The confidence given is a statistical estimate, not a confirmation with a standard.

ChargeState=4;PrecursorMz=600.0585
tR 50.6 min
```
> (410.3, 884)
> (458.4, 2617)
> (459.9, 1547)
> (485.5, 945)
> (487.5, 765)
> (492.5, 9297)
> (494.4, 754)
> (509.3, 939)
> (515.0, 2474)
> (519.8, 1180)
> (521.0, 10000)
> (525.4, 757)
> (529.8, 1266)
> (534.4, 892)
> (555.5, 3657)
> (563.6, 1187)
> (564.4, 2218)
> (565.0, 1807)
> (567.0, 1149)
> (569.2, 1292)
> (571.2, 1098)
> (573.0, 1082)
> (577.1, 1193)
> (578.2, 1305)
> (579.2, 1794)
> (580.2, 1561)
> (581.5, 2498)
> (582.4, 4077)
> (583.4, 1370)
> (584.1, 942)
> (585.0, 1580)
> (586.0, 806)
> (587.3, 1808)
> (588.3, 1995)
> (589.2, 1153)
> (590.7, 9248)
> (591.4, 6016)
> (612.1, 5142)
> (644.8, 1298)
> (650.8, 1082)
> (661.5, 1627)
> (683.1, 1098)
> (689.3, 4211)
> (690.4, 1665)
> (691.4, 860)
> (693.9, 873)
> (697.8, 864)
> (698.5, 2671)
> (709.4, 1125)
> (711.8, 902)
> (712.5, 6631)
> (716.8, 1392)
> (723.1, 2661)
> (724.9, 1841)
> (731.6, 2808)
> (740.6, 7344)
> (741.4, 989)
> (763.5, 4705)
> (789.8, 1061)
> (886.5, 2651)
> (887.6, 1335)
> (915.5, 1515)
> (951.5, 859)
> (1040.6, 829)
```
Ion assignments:
  740.6 y14++
  612.1 y11++
  689.3 y19+++
  555.5 y10++
  698.5 y6
  588.3 b10++
  661.5 y12++
  459.9 b7++
  711.8 y13++
  410.3 b6++
  951.5 y8
  494.4 y14+++
Best hit: (cam)-FKDPNC(cam)VGTVLASRPHTLDGR
Conf.: tentative
Runners-up: FKD(cam)PNC(cam)VGTVLASRPHTLDGR, speculative

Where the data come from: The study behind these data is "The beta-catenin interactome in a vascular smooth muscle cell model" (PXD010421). Taxon: Rattus norvegicus. Proteins were digested with trypsin. Fragmentation was carried out by CID, with LTQ Orbitrap Elite as the instrument. Expect fragment mass errors of up to 0.5 m/z.